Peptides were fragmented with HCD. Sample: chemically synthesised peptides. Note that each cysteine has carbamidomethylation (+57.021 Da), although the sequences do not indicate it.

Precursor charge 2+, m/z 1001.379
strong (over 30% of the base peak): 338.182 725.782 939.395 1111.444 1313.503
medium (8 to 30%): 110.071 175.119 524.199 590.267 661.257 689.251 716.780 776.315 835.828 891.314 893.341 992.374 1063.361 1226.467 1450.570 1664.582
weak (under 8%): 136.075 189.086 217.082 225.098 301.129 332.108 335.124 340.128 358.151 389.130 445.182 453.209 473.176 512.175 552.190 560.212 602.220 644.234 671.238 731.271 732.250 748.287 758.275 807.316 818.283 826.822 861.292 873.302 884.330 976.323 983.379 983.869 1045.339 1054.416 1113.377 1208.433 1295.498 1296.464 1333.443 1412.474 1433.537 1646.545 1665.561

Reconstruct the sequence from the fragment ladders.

In neutral form, the 2+ precursor at m/z 1001.379 has a mass of 2000.743 Da.

y series | from C-terminus | start H2O + H+ (19.018):
y1 175.119: +156.101 = R
y2 338.182: +163.063 = Y
y3 453.209: +115.027 = D
y4 590.267: +137.058 = H
y? 939.395: +349.128 = a gap, perhaps W + Y
y? 1054.416: +115.021 = D
y? 1111.444: +57.028 = G
y? 1226.467: +115.023 = D
y? 1313.503: +87.036 = S
y? 1450.570: +137.067 = H
Last y ion to MH+: 551.18 = a gap (residues unknown)

b series, read from the N-terminus, starting from a proton (1.007):
b2 217.082: +216.075 = a gap, perhaps D + T, or E + S
b3 332.108: +115.026 = D
b4 389.130: +57.022 = G
b5 552.190: +163.060 = Y
b6 689.251: +137.061 = H
b8 891.314: +202.063 = a gap, perhaps A + M, or D + S
b10 1063.361: +172.047 = a gap, perhaps D + G
b? 1412.474: +349.113 = a gap (residues unknown)

So far the sequence reads {216.075}DGYHSDGD{349.113}HDYR, with masses in place of the unread parts.

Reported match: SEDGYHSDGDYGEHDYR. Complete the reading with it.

SE accounts for the 216.075 gap (calc. 216.075).
YGE accounts for the 349.113 gap (calc. 349.127).
The peptide's calculated mass is 2000.741 Da.

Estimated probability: 0.99
Annotation: [(175.12, "y1+"), (338.18, "y2+"), (453.21, "y3+"), (590.27, "y4+"), (939.40, "y7+"), (1054.42, "y8+"), (1111.44, "y9+"), (1226.47, "y10+"), (1313.50, "y11+"), (1450.57, "y12+"), (725.78, "y12++"), (807.32, "y13++"), (835.83, "y14++"), (893.34, "y15++"), (217.08, "b2+"), (332.11, "b3+"), (389.13, "b4+"), (552.19, "b5+"), (689.25, "b6+"), (891.31, "b8+"), (1063.36, "b10+"), (1412.47, "b13+"), (1664.58, "b15+"), (1295.50, "y11-H2O+"), (1296.46, "y11-NH3+"), (1433.54, "y12-NH3+"), (716.78, "y12-H2O++"), (826.82, "y14-H2O++"), (884.33, "y15-H2O++"), (671.24, "b6-H2O+"), (758.28, "b7-H2O+"), (873.30, "b8-H2O+"), (1045.34, "b10-H2O+"), (1646.55, "b15-H2O+"), (189.09, "a2+"), (524.20, "a5+"), (661.26, "a6+"), (992.37, "precursor-H2O++"), (225.10, "int(HS)"), (301.13, "int(YH)"), (358.15, "int(GYH)"), (445.18, "int(GYHS)"), (473.18, "int(DGYH)"), (110.07, "imm H"), (136.08, "imm Y")]